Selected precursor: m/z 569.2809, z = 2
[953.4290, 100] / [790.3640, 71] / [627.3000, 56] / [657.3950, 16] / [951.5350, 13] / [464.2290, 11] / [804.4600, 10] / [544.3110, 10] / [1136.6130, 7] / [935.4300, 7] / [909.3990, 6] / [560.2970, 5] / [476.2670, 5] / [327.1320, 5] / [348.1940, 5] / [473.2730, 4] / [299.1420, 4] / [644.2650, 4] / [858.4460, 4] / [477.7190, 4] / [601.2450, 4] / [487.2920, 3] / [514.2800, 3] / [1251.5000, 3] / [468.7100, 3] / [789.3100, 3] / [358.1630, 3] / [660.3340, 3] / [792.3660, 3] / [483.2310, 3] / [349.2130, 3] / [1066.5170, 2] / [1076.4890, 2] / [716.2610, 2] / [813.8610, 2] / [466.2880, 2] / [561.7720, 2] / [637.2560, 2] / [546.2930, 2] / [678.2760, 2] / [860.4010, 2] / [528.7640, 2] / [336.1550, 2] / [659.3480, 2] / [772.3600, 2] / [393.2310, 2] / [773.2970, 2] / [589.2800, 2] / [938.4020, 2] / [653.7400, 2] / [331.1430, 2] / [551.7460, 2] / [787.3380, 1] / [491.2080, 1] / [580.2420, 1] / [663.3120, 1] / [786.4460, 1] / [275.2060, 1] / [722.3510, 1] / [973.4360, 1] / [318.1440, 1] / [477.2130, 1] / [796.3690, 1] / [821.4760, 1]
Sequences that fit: {"ALYYYDTTK": "99%"}
Formula: C54H76N10O17 | Mass error: +7.3 ppm | Share of listed intensity explained: 60% | Backbone bonds with an ion: 6 of 8 | Measured neutral mass: 1136.547 Da | Residues whose order the peaks leave open: T7-K9
Fragment annotation: [(348.1940, "b3+"), (349.2130, "y3+"), (464.2290, "y4+"), (468.7100, "y7-NH3++"), (477.2130, "y7++"), (627.3000, "y5+"), (772.3600, "y6-H2O+"), (790.3640, "y6+"), (935.4300, "y7-H2O+"), (953.4290, "y7+"), (973.4360, "b8-H2O+"), (1066.5170, "y8+")]

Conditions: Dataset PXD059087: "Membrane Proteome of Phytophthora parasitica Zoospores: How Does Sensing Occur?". Origin (species): Phytophthora nicotianae. Sample details: material: zoospore flagella membrane fraction; time: zoospore stage; medium: V8 liquid medium, then 2% water agar for 7 days, zoospores released in water; extract: membrane-enriched (Mem-PER), SDS-PAGE gel band in-gel tryptic digest. Proteolysis was carried out with trypsin. The instrument was timsTOF Pro.